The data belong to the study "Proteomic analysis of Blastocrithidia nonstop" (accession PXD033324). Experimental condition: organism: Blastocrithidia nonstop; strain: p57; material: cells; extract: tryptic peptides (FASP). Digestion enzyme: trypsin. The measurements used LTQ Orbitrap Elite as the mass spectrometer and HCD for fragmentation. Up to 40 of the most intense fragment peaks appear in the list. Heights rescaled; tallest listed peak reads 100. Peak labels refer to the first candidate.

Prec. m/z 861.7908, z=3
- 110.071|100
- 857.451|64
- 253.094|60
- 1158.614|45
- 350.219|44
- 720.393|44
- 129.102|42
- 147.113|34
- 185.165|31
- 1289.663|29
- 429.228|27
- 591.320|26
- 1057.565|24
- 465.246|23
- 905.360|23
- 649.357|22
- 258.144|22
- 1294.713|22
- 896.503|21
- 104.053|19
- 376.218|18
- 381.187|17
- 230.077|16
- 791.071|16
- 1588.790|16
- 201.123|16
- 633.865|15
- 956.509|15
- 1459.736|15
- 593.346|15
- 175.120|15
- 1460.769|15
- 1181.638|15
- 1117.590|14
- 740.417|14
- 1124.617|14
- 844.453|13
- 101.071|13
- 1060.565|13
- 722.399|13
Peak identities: no ion series assigned
Candidates, best first: unidentified
Measured neutral mass: 2582.351 Da